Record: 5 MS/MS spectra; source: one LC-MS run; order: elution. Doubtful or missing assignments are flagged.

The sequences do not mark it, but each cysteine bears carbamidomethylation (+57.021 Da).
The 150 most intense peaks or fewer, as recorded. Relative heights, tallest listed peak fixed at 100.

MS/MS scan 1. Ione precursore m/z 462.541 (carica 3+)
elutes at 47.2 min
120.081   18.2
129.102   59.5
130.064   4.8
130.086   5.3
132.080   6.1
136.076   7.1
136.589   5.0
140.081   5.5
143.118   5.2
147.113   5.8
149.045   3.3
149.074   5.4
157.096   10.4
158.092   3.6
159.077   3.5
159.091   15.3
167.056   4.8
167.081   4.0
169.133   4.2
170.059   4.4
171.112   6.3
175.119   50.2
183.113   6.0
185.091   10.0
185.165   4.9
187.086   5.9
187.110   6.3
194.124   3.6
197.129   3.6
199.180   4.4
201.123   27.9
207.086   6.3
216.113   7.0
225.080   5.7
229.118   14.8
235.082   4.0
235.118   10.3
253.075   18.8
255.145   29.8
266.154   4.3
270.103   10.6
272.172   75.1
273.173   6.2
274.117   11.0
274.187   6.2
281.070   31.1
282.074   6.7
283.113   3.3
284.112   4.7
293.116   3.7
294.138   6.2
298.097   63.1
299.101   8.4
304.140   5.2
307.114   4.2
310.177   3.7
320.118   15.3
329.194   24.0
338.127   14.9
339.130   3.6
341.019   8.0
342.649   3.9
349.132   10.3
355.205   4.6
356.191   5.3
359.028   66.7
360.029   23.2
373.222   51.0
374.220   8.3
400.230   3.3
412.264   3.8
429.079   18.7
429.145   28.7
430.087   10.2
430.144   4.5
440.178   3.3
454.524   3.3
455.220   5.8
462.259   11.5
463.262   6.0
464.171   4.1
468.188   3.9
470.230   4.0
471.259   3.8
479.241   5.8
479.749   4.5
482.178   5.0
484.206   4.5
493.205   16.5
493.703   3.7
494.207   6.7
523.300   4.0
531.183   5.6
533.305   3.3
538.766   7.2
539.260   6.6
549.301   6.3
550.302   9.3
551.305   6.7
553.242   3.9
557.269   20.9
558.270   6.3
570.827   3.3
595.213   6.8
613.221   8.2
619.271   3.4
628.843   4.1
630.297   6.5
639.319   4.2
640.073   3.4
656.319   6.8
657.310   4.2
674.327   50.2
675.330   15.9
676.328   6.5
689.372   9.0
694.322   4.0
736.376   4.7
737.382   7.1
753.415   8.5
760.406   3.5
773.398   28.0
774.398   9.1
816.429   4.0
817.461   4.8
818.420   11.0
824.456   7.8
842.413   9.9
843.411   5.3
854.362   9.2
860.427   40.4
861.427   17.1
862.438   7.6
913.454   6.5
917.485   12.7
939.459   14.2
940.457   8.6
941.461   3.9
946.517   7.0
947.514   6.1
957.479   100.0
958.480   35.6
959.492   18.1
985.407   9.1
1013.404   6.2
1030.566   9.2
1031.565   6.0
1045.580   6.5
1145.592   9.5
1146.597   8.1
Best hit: MCHPSVD[-18.0106]GFTPR
P(correct): 0.85
Other candidates: none close
Modifications: dehydration on D7
From protein: Carbamoyl-phosphate synthase [ammonia], mitochondrial (Cps1, Q8C196)
Peak assignments:
* 957.48 = y9
* 272.17 = y2
* 298.10 = CH internal
* 373.22 = y3
* 175.12 = y1
* 674.33 = y6
* 860.43 = y8
* 958.48 = y9 13C
* 255.15 = y2-17
* 429.15 = b3
* 773.40 = y7
* 120.08 = immonium F
* 861.43 = y8 13C
* 675.33 = y6 13C
* 939.46 = y9-18
* 270.10 = CH-28 internal
* 157.10 = PS-28 internal
* 235.12 = HP internal
* 185.09 = PS internal
* 842.41 = y8-18
* 985.41 = a9
* 774.40 = y7 13C
* 940.46 = y9-18 13C
* 299.10 = CH internal 13C
* 613.22 = b5
* 862.44 = y8 13C2
* 538.77 = y10-18^2+
* 595.21 = b5-18
* 656.32 = y6-18
* 539.26 = y10-17^2+
* 676.33 = y6 13C2
* 187.11 = y3^2+
* 273.17 = y2 13C
* 1013.40 = b9
* 479.24 = y9^2+
* 843.41 = y8-18 13C
* 356.19 = y3-17
* 136.59 = y2^2+
* 482.18 = CHPS internal
* 355.21 = y3-18
* 657.31 = y6-17
* 307.11 = b5^2+
* 167.08 = PS-18 internal
* 470.23 = y9-18^2+
* 941.46 = y9-18 13C2
* 158.09 = y1-17
* 619.27 = y11-17^2+

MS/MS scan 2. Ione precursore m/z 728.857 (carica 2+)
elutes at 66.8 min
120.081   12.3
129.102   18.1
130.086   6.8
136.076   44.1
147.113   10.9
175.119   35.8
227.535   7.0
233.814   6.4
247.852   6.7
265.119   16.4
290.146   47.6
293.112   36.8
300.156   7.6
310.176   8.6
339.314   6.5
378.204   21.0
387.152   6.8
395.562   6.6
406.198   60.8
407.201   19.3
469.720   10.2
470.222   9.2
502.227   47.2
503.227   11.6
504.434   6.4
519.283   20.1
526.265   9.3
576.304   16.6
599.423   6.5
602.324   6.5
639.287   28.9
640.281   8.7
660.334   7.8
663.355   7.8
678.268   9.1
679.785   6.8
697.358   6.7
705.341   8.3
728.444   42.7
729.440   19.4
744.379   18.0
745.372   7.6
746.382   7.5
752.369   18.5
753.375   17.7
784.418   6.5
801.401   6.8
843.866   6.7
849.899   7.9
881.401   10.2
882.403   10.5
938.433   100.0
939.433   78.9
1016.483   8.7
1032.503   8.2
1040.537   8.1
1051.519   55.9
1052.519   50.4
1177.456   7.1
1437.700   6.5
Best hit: [+27.9949]-TYIIGELHPDDR
P(correct): 0.85
Other candidates: none close
Modifications: formylation on the N-terminus
From protein: Cytochrome b5 (Cyb5a, P56395)
Peak assignments:
* 938.43 = y8
* 939.43 = y8 13C
* 406.20 = b3
* 1051.52 = y9
* 1052.52 = y9 13C
* 290.15 = y2
* 502.23 = y4
* 136.08 = immonium Y
* 293.11 = b2
* 175.12 = y1
* 639.29 = y5
* 378.20 = a3
* 519.28 = b4
* 407.20 = b3 13C
* 752.37 = y6
* 753.38 = y6 13C
* 576.30 = b5
* 265.12 = a2
* 503.23 = y4 13C
* 469.72 = y8^2+
* 526.27 = y9^2+
* 470.22 = y8^2+ 13C
* 705.34 = b6
* 300.16 = IGE internal

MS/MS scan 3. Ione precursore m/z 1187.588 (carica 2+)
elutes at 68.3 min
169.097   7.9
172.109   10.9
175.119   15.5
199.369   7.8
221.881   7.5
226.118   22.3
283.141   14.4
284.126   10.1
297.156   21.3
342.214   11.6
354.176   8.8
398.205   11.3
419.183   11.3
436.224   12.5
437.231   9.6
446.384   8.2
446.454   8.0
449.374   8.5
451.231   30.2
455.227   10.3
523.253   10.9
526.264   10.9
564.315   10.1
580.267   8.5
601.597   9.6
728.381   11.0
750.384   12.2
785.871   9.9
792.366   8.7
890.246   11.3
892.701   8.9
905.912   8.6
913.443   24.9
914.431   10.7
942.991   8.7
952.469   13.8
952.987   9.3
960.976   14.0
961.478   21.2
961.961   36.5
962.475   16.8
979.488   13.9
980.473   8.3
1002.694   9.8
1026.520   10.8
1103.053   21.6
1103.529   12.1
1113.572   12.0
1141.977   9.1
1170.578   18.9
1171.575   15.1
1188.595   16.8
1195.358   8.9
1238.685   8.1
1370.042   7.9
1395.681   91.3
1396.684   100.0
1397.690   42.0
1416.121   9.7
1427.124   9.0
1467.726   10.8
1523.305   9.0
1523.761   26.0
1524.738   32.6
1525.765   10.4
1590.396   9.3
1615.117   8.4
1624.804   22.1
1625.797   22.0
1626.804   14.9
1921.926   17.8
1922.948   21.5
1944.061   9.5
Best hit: VAGPQPAQ[+0.9840]TGAPQGSLGEYLFER
P(correct): 0.50
Other candidates: VAGPQ[+0.9840]PAQTGAPQGSLGEYLFER 0.45
The peaks do not settle the modification site.
Peak assignments for the leading candidate:
* 1396.68 = y12 13C
* 1395.68 = y12
* 1397.69 = y12 13C2
* 451.23 = y3
* 1523.76 = y14
* 913.44 = y7
* 226.12 = AGP internal
* 1624.80 = y15
* 1625.80 = y15 13C
* 297.16 = QPA internal
* 961.48 = y18^2+
* 1170.58 = y10
* 1921.93 = y18
* 175.12 = y1
* 1171.58 = y10 13C
* 1626.80 = y15 13C2
* 283.14 = GPQ internal
* 979.49 = b11
* 952.47 = y18-18^2+
* 436.22 = b5-17
* 750.38 = b8
* 1113.57 = y9
* 523.25 = PQPAQ[+0.9840] internal
* 1026.52 = y8
* 564.32 = y4
* 354.18 = AGPQ internal

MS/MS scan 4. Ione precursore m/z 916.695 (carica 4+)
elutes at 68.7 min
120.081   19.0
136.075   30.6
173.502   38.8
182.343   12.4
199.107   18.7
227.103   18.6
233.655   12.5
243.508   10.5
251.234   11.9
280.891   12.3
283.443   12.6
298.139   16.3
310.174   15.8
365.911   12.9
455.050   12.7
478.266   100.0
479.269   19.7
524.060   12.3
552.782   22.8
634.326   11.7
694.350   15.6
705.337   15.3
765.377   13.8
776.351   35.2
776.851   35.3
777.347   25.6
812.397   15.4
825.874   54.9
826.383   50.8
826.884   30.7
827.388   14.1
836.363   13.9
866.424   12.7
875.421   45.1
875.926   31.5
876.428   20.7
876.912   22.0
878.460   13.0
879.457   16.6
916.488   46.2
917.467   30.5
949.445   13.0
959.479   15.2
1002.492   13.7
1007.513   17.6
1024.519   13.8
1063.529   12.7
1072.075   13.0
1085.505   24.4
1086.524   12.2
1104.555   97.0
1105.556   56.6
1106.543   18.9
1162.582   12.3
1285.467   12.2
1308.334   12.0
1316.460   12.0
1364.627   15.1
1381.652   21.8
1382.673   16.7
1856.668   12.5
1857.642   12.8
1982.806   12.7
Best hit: M[+15.9949]KGYSFGHPSSVAGEVVFNTGLGGYPEALTDPAYK via the M+1 peak
P(correct): 0.85
Other candidates: none close
Modifications: oxidation on M1
From protein: Carbamoyl-phosphate synthase [ammonia], mitochondrial (Cps1, Q8C196)
Peak assignments:
* 478.27 = y4
* 1104.56 = y10
* 1105.56 = y10 13C
* 825.87 = b16^2+
* 826.38 = b16^2+ 13C
* 875.42 = b17^2+
* 776.85 = b15^2+ 13C
* 776.35 = b15^2+
* 875.93 = b17^2+ 13C
* 826.88 = b16^2+ 13C2
* 136.08 = immonium Y
* 777.35 = b15^2+ 13C2
* 552.78 = y10^2+
* 1381.65 = y13
* 876.43 = b17^2+ 13C2
* 479.27 = y4 13C
* 120.08 = immonium F
* 199.11 = PE-28 internal
* 227.10 = PE internal
* 1007.51 = y9
* 879.46 = y8 13C
* 298.14 = PEA internal
* 310.17 = y2
* 694.35 = y6
* 959.48 = y28^3+
* 1364.63 = y13-17
* 827.39 = b16^2+ 13C3
* 878.46 = y8
* 866.42 = b17-18^2+
* 634.33 = y11^2+

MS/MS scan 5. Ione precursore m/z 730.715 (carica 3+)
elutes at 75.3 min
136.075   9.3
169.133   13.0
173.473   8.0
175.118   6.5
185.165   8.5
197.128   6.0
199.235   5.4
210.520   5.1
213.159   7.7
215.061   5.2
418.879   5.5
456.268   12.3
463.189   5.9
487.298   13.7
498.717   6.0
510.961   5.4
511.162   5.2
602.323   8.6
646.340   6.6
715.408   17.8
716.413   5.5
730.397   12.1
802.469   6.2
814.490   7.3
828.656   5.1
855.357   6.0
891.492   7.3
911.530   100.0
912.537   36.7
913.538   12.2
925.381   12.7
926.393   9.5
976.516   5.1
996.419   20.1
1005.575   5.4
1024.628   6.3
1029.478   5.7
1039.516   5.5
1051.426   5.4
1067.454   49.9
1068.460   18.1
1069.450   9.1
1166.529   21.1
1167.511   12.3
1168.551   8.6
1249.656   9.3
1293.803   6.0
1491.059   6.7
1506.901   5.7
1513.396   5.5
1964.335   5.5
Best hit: [+27.9949]-NYPEGHQAAAVLPVLDLAQR
P(correct): 0.65
Other candidates: none close
Peak assignments:
* 911.53 = y8
* 1067.45 = b10
* 912.54 = y8 13C
* 1166.53 = b11
* 996.42 = b9
* 1068.46 = b10 13C
* 715.41 = y6
* 487.30 = y4
* 169.13 = PV-28 internal
* 925.38 = b8
* 456.27 = y8^2+
* 913.54 = y8 13C2
* 136.08 = immonium Y
* 602.32 = y5
* 185.17 = VL-28 internal
* 213.16 = VL internal
* 814.49 = y7
* 175.12 = y1
* 1024.63 = y9
* 197.13 = PV internal
* 498.72 = b9^2+
* 463.19 = b8^2+
* 716.41 = y6 13C

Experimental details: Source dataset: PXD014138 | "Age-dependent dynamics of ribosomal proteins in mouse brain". Sample source (organism): Mus musculus. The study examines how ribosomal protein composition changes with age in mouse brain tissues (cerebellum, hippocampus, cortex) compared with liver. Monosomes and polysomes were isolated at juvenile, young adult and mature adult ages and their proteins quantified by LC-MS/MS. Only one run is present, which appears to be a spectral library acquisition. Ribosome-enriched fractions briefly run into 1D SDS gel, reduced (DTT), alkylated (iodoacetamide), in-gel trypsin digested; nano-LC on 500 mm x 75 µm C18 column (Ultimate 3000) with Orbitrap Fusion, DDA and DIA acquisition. Enzyme: trypsin. MS instrument: Orbitrap Fusion.